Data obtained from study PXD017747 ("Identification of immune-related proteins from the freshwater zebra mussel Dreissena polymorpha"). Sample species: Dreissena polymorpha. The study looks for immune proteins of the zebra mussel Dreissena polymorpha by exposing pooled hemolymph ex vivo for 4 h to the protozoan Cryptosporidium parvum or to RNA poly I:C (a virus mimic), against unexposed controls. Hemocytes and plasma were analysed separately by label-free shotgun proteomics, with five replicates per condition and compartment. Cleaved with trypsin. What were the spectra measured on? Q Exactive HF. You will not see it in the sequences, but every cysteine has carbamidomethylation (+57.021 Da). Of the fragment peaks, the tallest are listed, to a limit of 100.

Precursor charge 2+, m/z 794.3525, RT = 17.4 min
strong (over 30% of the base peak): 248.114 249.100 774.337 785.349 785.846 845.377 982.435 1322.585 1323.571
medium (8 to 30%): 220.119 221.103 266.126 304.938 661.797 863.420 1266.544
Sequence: QHGPGEHAGYEYSR - 90%
PTMs: none
Formula: C68H94N22O23
Calculated mass: 1586.6862 Da
Mass error: +2.7 ppm
Observed mass: 1586.690 Da
Residues the ladder does not order: Q1-H2, G3-E6, G9-R14
Fragment assignments: {"248.11": "b2-H2O", "249.10": "b2-NH3", "266.13": "b2", "661.80": "y12²⁺", "774.34": "y6", "785.35": "prec-H2O²⁺", "785.85": "prec-NH3²⁺", "845.38": "y7", "982.44": "y8", "1322.59": "y12"}